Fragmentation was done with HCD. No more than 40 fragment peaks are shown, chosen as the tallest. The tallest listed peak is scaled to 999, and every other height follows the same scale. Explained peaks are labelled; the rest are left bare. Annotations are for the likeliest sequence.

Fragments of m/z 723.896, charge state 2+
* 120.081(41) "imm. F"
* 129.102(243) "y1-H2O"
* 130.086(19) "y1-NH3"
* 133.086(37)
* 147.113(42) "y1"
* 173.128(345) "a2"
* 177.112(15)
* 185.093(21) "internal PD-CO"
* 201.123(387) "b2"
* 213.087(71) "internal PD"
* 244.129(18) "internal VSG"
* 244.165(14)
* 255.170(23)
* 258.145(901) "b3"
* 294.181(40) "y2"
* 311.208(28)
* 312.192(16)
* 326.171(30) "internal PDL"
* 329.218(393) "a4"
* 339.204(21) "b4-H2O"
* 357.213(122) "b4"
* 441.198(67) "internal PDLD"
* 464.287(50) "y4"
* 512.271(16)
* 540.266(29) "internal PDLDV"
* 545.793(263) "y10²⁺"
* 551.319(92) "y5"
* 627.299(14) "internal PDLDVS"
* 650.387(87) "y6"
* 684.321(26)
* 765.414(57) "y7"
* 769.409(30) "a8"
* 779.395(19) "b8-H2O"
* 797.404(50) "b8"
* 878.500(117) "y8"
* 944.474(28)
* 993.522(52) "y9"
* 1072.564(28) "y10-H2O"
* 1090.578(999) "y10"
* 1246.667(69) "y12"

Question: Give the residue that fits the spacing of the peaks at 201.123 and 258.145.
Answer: That is a gap of 57.022, so it matches glycine (G) (residue mass 57.021).

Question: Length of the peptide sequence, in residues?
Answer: A total of 14 residues.

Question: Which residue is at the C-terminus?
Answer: K (lysine).

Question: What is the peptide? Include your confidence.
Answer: SLGVPDLDVSGLFK [99%]

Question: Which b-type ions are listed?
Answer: b2, b3, b4 and b8.